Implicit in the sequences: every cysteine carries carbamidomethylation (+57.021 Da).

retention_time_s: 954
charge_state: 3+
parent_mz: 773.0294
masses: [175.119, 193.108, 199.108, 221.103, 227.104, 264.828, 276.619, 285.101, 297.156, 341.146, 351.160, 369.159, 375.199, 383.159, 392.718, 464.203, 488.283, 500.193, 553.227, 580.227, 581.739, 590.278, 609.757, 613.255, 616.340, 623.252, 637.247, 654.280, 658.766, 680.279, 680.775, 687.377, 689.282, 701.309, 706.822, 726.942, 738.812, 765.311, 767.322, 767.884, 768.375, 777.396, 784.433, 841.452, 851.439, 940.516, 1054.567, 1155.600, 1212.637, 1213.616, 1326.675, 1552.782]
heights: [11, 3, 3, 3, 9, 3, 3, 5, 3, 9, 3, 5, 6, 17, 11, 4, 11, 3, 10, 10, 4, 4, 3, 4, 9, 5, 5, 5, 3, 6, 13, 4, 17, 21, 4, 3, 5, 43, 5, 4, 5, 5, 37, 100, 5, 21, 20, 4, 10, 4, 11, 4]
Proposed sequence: HM[Oxidation]TGHGQPENGTNVGPAQIAER
P(correct): 0.99
Molecular formula: C94H149N33O34S; Monoisotopic mass: 2316.0665 Da; Matched intensity: 89%; Bond coverage: 16 of 21; Protein's organism: Caulobacter vibrioides; Precursor neutral mass: 2316.066 Da; Residues whose order the peaks leave open: H1-M2, T3-H5, P8-E9, A20-E21
Fragment matches:
y1 175.119
int PE-CO 199.108
b2-CH4SO 221.103
int PE 227.104
b2 285.101
int PAQ 297.156
int PEN 341.146
y3 375.199
b7++ 383.159
y7++ 392.718
y4 488.283
b10++ 553.227
b5 580.227
b11++ 581.739
int PENGTN 613.255
y5 616.340
b12-H2O++ 623.252
b6 637.247
b13-H2O++ 680.279
b13-NH3++ 680.775
y6 687.377
b13++ 689.282
b7-CH4SO 701.309
b14++ 738.812
b7 765.311
b15++ 767.322
y15-H2O++ 767.884
y15-NH3++ 768.375
y7 784.433
y8 841.452
y9 940.516
y10 1054.567
y11 1155.600
y12 1212.637
y13 1326.675
y15 1552.782

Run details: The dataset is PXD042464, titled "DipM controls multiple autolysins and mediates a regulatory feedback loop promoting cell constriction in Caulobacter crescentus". Origin (species): Caulobacter vibrioides. Sample details: strain: NA1000 derivative; material: cells; extract: anti-FLAG co-immunoprecipitation after formaldehyde crosslinking. The sample was digested using trypsin. Setup: Q Exactive Plus, HCD.